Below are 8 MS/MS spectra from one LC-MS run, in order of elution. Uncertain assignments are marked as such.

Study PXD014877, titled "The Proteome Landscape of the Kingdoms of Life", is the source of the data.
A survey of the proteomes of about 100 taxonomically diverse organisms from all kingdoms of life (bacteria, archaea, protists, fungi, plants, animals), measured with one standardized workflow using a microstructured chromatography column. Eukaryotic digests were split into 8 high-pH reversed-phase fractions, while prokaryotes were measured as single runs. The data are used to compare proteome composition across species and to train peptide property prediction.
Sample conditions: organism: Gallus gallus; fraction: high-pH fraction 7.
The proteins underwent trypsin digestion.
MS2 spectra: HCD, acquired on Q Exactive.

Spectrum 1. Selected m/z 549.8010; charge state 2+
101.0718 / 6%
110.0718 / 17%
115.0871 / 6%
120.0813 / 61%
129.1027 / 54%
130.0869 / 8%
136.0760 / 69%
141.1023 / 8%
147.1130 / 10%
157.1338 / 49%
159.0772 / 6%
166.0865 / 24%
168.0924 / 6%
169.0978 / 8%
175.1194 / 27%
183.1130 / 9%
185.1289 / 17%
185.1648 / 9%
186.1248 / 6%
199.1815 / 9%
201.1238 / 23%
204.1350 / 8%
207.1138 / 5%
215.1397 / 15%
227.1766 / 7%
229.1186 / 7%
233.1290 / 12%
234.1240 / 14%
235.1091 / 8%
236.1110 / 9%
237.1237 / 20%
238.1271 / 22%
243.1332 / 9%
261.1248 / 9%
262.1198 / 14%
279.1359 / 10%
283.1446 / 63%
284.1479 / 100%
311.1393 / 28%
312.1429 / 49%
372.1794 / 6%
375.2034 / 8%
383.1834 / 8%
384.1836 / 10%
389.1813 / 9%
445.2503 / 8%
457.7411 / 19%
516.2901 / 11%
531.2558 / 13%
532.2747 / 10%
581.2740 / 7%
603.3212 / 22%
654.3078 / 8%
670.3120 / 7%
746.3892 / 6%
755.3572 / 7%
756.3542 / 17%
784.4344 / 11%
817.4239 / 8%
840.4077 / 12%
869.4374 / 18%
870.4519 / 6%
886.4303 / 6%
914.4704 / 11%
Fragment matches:
  147.1130 y1 +K
  204.1350 y2 +G
  746.3892 y6
  817.4239 y7 +A
  914.4704 y8 +P
  457.7411 y8²⁺
  185.1289 b2 +LA
  129.1027 y1-H2O
  130.0869 y1-NH3
  186.1248 y2-H2O
  157.1338 a2
  101.0718 immonium Q
Interpretation: LAPAQWLDGK
Estimated confidence: likely

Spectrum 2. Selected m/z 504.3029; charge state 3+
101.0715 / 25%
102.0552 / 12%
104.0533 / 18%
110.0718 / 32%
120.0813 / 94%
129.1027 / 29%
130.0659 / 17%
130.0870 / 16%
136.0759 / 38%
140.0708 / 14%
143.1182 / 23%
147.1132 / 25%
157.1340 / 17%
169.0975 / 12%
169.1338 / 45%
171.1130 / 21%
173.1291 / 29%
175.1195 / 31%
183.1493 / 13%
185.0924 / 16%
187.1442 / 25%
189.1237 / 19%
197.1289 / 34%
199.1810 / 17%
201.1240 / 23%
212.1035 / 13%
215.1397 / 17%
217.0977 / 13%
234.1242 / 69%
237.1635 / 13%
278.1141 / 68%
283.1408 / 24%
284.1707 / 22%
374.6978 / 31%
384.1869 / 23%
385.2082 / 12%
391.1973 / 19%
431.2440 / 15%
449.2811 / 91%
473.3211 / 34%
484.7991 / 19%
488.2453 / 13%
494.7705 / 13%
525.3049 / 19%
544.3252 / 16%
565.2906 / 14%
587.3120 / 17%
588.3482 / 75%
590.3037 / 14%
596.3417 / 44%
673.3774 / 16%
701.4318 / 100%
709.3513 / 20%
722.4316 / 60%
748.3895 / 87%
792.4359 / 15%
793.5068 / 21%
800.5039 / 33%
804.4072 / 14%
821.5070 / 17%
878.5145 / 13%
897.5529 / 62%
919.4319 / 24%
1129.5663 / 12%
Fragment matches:
  175.1195 y1 +R
  473.3211 y3 +LK(+57.02)
  237.1635 y3²⁺
  588.3482 y4 +D
  701.4318 y5 +I
  800.5039 y6 +V
  897.5529 y7 +P
  449.2811 y7²⁺
  484.7991 y8²⁺ +A
  212.1035 b2-H2O
  525.3049 b5-H2O
  596.3417 b6-H2O
  101.0715 a1
Interpretation: QTTVLAPVIDLK(+57.02)R
Estimated confidence: likely

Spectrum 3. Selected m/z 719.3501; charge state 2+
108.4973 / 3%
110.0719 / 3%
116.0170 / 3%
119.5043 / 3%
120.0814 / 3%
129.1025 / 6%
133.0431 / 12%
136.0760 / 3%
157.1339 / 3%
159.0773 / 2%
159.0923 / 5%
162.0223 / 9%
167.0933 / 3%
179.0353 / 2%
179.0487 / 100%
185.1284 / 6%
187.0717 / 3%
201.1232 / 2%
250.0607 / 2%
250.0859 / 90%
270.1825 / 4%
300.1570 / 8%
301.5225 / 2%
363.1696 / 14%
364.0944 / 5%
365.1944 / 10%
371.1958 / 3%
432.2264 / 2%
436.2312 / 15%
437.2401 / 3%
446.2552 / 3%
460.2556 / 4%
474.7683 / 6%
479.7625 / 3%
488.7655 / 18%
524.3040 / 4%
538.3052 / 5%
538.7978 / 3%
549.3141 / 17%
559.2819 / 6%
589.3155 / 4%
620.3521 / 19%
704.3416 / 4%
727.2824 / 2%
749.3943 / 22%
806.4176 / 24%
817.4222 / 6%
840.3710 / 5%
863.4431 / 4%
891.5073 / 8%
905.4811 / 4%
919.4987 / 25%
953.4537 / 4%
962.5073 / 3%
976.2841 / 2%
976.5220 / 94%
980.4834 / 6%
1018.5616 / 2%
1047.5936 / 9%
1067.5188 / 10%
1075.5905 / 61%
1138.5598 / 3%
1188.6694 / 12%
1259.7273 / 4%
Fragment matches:
  589.3155 y4
  704.3416 y5 +D
  817.4222 y6 +I
  980.4834 y7 +Y
  1067.5188 y8 +S
  1138.5598 y9 +A
  187.0717 b2 +AD
  300.1570 b3 +L
  371.1958 b4 +A
  129.1025 y1-H2O
  159.0773 a2
  110.0719 immonium H
  120.0814 immonium F
  136.0760 immonium Y
Interpretation: ADLASYIDTH(+57.02)FK
Estimated confidence: toss-up

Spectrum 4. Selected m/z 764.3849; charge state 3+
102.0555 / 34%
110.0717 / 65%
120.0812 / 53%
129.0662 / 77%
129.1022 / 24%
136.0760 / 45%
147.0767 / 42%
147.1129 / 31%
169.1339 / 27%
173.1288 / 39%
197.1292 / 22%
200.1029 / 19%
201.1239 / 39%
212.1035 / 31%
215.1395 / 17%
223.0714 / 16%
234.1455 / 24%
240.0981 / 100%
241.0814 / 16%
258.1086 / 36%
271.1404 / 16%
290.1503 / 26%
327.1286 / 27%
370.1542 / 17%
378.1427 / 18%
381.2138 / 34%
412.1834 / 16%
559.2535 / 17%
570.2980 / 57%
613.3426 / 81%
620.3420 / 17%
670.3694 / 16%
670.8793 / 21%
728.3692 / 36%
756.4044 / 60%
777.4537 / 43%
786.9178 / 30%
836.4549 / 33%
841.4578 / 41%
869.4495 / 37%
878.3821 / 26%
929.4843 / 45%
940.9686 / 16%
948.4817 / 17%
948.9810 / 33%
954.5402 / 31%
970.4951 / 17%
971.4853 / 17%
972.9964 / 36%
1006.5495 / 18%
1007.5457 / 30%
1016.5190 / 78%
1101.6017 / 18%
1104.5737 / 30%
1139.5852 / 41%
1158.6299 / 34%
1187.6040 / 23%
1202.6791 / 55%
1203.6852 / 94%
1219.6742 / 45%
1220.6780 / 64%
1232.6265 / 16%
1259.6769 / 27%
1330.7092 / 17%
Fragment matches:
  147.1129 y1 +K
  234.1455 y2 +S
  381.2138 y3 +F
  777.4537 y7
  1006.5495 y10 +SAA
  1202.6791 y12 +PV
  670.3694 y13²⁺ +H
  258.1086 b2 +EQ
  129.1022 y1-H2O
  240.0981 b2-H2O
  241.0814 b2-NH3
  327.1286 b3-H2O
  102.0555 a1
  370.1542 int. TMH
  110.0717 immonium H
  120.0812 immonium F
  1007.5457 y10 13C
  1203.6852 y12 13C
Interpretation: EQSSGEVTMHPVSAAPLSVFSK via the M+3 peak
Estimated confidence: very likely
Bonds covered: 8 of 21
Protein match: Transcription initiation factor TFIID subunit 2 (TAF2, Q5ZIT8)
Location: 1115-1136

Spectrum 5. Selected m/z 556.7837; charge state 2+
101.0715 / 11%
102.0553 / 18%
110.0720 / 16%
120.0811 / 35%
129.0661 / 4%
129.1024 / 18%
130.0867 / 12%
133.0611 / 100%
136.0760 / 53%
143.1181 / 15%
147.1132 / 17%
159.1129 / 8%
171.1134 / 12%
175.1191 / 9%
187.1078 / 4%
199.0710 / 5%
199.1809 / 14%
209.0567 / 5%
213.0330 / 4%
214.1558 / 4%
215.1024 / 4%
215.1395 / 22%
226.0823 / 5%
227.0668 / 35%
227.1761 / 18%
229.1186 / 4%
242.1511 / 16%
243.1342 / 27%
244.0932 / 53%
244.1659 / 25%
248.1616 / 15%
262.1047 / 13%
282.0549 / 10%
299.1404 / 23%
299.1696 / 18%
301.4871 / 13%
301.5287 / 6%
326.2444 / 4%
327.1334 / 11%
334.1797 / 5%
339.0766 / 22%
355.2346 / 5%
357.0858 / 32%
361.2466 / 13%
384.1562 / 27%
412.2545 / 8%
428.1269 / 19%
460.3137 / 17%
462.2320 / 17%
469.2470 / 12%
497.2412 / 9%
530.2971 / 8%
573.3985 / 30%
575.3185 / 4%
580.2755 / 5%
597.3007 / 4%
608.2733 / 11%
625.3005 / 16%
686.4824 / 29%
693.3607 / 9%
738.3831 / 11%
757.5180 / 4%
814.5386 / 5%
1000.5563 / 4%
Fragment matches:
  133.0611 y1 +N
  262.1047 y2 +E
  327.1334 b2 +YY
  384.1562 b3 +G
  497.2412 b4 +L
  625.3005 b5 +Q
  738.3831 b6 +I
  244.0932 y2-H2O
  608.2733 b5-NH3
  299.1404 a2
  469.2470 a4
  597.3007 a5
  299.1696 int. GLQ
  334.1797 int. YGL
  355.2346 int. LQI
  412.2545 int. GLQI
  101.0715 immonium Q
  102.0553 immonium E
  136.0760 immonium Y
Interpretation: YYGLQILEN
Estimated confidence: near certain
Bonds covered: 7 of 8

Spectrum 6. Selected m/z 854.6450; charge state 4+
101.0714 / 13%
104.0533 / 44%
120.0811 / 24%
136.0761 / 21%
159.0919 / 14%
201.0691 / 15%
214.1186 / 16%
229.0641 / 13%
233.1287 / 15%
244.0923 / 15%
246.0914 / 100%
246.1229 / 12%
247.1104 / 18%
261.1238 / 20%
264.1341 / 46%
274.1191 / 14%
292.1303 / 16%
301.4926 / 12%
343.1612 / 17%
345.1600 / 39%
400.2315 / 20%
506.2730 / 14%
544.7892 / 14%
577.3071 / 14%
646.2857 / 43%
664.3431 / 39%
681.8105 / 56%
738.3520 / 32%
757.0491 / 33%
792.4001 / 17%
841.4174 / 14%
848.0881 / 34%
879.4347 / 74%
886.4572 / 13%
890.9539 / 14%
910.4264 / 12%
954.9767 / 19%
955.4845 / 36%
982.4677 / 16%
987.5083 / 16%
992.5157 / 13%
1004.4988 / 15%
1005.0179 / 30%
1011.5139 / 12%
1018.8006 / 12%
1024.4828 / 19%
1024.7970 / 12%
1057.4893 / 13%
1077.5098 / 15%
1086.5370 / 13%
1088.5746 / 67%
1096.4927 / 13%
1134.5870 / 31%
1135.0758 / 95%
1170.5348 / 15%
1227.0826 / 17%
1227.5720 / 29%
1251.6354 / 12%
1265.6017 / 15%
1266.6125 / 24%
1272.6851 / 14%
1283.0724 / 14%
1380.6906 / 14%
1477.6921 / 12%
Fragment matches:
  506.2730 y4
  577.3071 y5 +A
  664.3431 y6 +S
  792.4001 y7 +Q
  879.4347 y8 +S
  992.5157 y9 +I
  1477.6921 y13
  1077.5098 y19²⁺
  1170.5348 y21²⁺ +GE
  1227.5720 y22²⁺ +N
  910.4264 y24³⁺ +FQ
  1024.4828 y28³⁺
  1057.4893 y29³⁺ +V
  246.0914 b2 +MN
  345.1600 b3 +V
  1283.0724 y23-NH3²⁺
  229.0641 b2-NH3
  244.0923 int. AGD
  343.1612 int. VAGD
  101.0714 immonium Q
  104.0533 immonium M
  120.0811 immonium F
  159.0919 immonium W
Interpretation: MNVAGDVFQNGESVTHHN(+0.98)PDSWISQSASFPR
Estimated confidence: toss-up
Other contenders: MNVAGDVFQNGESVTHHNPDSWISQSASFPR via the M+1 peak (long shot)

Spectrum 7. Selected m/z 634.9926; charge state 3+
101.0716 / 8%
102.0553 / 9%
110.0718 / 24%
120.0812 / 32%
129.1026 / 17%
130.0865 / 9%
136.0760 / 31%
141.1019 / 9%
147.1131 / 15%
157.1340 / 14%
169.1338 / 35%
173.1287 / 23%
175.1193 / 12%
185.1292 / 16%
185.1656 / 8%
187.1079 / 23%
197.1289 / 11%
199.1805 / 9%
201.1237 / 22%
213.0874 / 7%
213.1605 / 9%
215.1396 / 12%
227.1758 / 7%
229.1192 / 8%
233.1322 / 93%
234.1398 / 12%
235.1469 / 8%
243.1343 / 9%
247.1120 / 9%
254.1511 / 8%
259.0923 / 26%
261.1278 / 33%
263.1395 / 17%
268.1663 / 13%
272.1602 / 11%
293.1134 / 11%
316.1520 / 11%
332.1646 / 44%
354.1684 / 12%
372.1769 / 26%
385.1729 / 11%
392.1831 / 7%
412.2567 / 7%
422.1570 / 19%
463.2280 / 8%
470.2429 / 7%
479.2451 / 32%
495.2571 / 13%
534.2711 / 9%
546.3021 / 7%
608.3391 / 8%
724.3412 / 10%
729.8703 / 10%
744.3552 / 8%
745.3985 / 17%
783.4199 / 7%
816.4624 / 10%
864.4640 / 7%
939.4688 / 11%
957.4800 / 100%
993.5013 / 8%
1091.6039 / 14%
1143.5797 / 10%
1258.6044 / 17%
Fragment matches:
  147.1131 y1 +K
  495.2571 y4 +AW(+3.99)S
  608.3391 y5 +L
  745.3985 y6 +H
  957.4800 y8 +PD
  479.2451 y8²⁺
  1143.5797 y10 +SV
  1258.6044 y11 +D
  729.8703 y13²⁺ +SI
  261.1278 b2 +M(+15.99)I
  332.1646 b3 +A
  129.1026 y1-H2O
  130.0865 y1-NH3
  939.4688 y8-H2O
  470.2429 y8-H2O²⁺
  197.1289 b2-CH4SO
  268.1663 b3-CH4SO
  233.1322 a2
  157.1340 int. IA-CO
  173.1287 int. LS-CO
  185.1292 int. IA
  187.1079 int. SV
  201.1237 int. LS
  213.0874 int. PD
  229.1192 int. ID
  254.1511 int. ALS-H2O
  272.1602 int. ALS
  316.1520 int. SID
  463.2280 int. PDHL
  534.2711 int. PDHLA
  724.3412 int. PDHLAW(+3.99)
  110.0718 immonium H
Interpretation: M(+15.99)IALSIDSVPDHLAW(+3.99)SK
Estimated confidence: very likely
Bonds covered: 10 of 16
Protein match: Peroxiredoxin-6 (PRDX6, Q5ZJF4)
Location: 67-83

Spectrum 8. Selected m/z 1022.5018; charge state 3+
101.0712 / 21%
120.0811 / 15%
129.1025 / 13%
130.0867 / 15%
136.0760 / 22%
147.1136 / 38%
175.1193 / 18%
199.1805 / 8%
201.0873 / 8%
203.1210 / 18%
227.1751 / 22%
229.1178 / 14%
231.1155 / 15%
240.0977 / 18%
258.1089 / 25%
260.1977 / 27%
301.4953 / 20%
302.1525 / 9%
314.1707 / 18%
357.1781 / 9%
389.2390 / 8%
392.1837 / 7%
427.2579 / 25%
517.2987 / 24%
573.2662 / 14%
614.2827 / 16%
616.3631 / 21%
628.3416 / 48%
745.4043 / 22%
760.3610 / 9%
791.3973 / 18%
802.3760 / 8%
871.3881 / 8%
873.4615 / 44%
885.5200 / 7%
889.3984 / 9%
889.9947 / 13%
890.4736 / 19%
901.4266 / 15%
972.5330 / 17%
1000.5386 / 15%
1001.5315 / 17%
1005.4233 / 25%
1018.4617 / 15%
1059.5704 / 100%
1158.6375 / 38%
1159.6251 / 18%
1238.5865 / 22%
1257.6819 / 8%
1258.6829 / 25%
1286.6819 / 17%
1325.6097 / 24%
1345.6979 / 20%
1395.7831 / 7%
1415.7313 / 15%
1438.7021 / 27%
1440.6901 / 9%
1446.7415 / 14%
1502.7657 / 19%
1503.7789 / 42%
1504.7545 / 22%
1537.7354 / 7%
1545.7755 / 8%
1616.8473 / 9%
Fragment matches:
  147.1136 y1 +K
  260.1977 y2 +L
  389.2390 y3 +E
  517.2987 y4 +Q
  616.3631 y5 +V
  745.4043 y6 +E
  873.4615 y7 +Q
  972.5330 y8 +V
  1059.5704 y9 +S
  1158.6375 y10 +V
  1286.6819 y11 +Q
  1415.7313 y12 +E
  231.1155 b2 +MV
  302.1525 b3 +A
  573.2662 b6 +EAA
  802.3760 b8 +TQ
  889.3984 b9 +S
  129.1025 y1-H2O
  130.0867 y1-NH3
  871.3881 b9-H2O
  1018.4617 b10-H2O
  203.1210 a2
  201.0873 int. AE
  229.1178 int. VE
  240.0977 int. EQ-H2O
  258.1089 int. EQ
  357.1781 int. VEQ
  101.0712 immonium Q
  120.0811 immonium F
Interpretation: MVAEAATQSFVEQQEEQVSVQEVQELK via the M+1 peak
Estimated confidence: near certain
Bonds covered: 17 of 26
Protein match: Nucleoprotein TPR (TPR, A0A8V0ZIK0)
Location: 1544-1570